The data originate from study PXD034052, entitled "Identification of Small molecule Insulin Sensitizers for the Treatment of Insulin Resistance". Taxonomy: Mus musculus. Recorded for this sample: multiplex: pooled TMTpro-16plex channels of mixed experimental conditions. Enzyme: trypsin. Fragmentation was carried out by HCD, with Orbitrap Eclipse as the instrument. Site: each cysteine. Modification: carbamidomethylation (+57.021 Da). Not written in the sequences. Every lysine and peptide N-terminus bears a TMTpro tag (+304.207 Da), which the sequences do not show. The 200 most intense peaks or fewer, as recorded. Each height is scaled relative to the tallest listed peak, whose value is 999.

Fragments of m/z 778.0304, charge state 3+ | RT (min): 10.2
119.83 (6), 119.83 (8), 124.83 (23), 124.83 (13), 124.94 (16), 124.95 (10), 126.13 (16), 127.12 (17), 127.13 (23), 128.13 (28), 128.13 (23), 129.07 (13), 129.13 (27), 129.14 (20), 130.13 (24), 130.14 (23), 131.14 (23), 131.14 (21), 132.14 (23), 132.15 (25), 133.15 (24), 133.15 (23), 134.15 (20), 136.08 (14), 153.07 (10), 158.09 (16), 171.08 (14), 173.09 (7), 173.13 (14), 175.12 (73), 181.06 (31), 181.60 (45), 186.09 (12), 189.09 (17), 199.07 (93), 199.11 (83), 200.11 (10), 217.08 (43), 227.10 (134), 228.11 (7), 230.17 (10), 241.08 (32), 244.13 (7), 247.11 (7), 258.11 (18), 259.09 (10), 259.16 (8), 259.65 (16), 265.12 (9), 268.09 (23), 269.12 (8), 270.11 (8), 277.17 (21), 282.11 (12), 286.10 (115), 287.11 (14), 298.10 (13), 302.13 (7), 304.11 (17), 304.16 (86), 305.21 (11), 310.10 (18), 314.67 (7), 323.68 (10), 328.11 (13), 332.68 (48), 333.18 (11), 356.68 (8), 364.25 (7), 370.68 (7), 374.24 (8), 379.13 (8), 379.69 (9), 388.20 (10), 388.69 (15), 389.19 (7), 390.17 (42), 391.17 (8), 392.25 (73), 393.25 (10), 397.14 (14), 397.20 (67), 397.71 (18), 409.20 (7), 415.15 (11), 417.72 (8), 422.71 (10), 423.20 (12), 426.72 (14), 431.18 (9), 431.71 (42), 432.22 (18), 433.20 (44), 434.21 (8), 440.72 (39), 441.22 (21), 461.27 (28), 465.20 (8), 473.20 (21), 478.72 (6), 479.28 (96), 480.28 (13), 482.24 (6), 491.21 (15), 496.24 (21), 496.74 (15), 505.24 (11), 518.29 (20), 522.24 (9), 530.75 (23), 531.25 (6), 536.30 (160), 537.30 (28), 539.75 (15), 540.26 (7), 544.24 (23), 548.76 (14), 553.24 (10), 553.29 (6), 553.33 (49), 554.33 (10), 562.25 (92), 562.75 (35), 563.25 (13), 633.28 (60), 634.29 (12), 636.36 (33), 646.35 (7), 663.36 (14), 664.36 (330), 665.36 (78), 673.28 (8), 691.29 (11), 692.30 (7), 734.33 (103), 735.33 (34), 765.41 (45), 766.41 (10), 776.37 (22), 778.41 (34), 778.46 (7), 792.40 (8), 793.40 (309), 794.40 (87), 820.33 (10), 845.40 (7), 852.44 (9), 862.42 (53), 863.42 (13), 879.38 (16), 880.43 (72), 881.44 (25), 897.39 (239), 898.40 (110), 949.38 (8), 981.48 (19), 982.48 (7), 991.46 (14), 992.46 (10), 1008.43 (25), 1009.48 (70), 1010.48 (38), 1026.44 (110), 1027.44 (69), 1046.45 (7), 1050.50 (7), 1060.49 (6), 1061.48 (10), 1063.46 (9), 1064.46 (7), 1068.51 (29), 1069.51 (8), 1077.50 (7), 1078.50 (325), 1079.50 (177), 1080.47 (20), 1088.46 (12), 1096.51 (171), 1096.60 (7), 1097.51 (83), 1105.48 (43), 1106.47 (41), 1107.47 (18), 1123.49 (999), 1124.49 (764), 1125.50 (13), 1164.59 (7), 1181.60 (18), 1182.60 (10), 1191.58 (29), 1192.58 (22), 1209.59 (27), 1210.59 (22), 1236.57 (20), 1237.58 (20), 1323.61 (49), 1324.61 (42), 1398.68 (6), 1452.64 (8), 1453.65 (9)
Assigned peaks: reporter = 126.13; reporter = 127.12; reporter = 127.13; reporter = 128.13; reporter = 128.13; reporter = 129.13; reporter = 129.14; reporter = 130.13; reporter = 130.14; reporter = 131.14; reporter = 131.14; reporter = 132.14; reporter = 132.15; reporter = 133.15; reporter = 133.15; reporter = 134.15; imm Y = 136.08; y1-NH3 = 158.09; internal TA = 173.09; y1 = 175.12; internal GQ = 186.09; internal ES-CO = 189.09; internal ES-H2O = 199.07; internal PE-CO = 199.11; internal PE-CO isotope = 200.11; internal ES = 217.08; internal PE = 227.10; internal PE isotope = 228.11; internal EE-H2O = 241.08; internal YT-H2O = 247.11; internal QE = 258.11; internal EE = 259.09; internal YT = 265.12; internal SES-H2O = 286.10; internal SES-H2O isotope = 287.11; internal TAE = 302.13; internal SES = 304.11; y2 = 304.16; intact tag = 305.21; a1 = 364.25; internal PEY = 390.17; internal PEY isotope = 391.17; b1 = 392.25; b1 isotope = 393.25; internal TAEE = 431.18; y3 = 433.20; y3 isotope = 434.21; b2-H2O = 461.27; internal EYTA = 465.20; b2 = 479.28; b2 isotope = 480.28; internal PEYT = 491.21; b3-H2O = 518.29; b3 = 536.30; b3 isotope = 537.30; y4-H2O = 544.24; y9-H2O(2+) = 553.24; y4 = 562.25; y4 isotope = 563.25; y5 = 633.28; y5 isotope = 634.29; a4 = 636.36; b4-H2O = 646.35; b4 = 664.36; b4 isotope = 665.36; internal PEYTAE = 691.29; internal PEYTAE isotope = 692.30; y6 = 734.33; y6 isotope = 735.33; a5 = 765.41; a5 isotope = 766.41; b5-NH3 = 776.37; b5 = 793.40; b5 isotope = 794.40; a6 = 852.44; b6-H2O = 862.42; b6-H2O isotope = 863.42; y7-H2O = 879.38; b6 = 880.43; b6 isotope = 881.44; y7 = 897.39; y7 isotope = 898.40; a7 = 981.48; a7 isotope = 982.48; b7-H2O = 991.46; b7-H2O isotope = 992.46; y8-H2O = 1008.43; b7 = 1009.48; b7 isotope = 1010.48; y8 = 1026.44; y8 isotope = 1027.44; a8 = 1068.51; a8 isotope = 1069.51; b8-H2O = 1078.50; b8-H2O isotope = 1079.50; b8 = 1096.51; b8 isotope = 1097.51; y9-H2O = 1105.48; y9-H2O isotope = 1106.47; y9-H2O 2nd isotope = 1107.47; y9 = 1123.49; y9 isotope = 1124.49; y9 2nd isotope = 1125.50; a9 = 1181.60; a9 isotope = 1182.60; b9-H2O = 1191.58; b9-H2O isotope = 1192.58; b9 = 1209.59; b9 isotope = 1210.59; y10 = 1236.57; y10 isotope = 1237.58; y11 = 1323.61; y11 isotope = 1324.61; y12 = 1452.64; y12 isotope = 1453.65
Potential peptides: {"SSGQESESIPEYTAEEER": 0.99}
Molecular formula: C90[13C]7H151N23[15N]2O41 | Precursor mass error: +0.8 ppm | Backbone bonds with an ion: 17 of 17 | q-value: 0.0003 | Precursor neutral mass: 2331.069 Da